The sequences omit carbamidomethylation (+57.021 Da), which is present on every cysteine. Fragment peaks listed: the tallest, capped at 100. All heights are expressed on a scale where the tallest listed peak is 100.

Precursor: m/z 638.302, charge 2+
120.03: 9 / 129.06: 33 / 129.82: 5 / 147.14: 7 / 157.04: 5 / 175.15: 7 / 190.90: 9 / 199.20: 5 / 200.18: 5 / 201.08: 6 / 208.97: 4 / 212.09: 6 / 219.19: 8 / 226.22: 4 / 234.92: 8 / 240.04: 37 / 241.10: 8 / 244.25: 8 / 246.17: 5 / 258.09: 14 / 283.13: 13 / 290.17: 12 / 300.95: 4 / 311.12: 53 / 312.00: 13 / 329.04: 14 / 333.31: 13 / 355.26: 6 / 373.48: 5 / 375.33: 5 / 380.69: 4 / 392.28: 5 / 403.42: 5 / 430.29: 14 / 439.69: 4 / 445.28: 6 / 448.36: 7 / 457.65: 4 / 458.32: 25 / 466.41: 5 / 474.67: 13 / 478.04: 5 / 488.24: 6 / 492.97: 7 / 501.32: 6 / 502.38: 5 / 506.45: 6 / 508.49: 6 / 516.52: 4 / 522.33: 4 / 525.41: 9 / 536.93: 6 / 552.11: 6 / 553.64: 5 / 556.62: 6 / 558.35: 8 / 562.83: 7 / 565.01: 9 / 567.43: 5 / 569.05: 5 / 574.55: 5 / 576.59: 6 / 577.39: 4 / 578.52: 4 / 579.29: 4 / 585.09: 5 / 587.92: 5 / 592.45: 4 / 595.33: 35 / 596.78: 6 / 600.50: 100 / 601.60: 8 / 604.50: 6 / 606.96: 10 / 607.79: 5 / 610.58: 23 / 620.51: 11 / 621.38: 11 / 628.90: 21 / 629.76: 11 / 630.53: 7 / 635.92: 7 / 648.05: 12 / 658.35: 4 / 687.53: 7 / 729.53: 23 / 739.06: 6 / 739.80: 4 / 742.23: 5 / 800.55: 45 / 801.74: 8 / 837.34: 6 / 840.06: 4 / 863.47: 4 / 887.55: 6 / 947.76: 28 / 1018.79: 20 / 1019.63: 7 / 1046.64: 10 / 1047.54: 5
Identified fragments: 175.15 y1 +R; 246.17 y2 +A; 375.33 y3 +E; 600.50 y5 +PQ; 729.53 y6 +E; 800.55 y7 +A; 947.76 y8 +F; 474.67 y8^2; 1018.79 y9 +A; 258.09 b2 +EQ; 565.01 y10-H2O^2; 311.12 b3-H2O; 458.32 b4-H2O; 658.35 b6-H2O; 448.36 a4; 120.03 imm(F); 601.60 y5 13C; 801.74 y7 13C; 1019.63 y9 13C
Putative IDs:
* EQAFAEPQEAR, very strong
Theoretical neutral mass: 1274.5891 Da
Matched intensity: 37%
Bond coverage: 8 of 10
Stretches of unproven order: E1-Q2, P7-Q8

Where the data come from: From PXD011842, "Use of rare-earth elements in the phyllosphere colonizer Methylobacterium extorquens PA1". The sample originates from Methylorubrum extorquens PA1. Sample details: strain: PA1; material: bacterial cells. The protease here was trypsin. Run on Orbitrap Fusion, fragmented with HCD. Expect fragment mass errors of up to 0.5 m/z.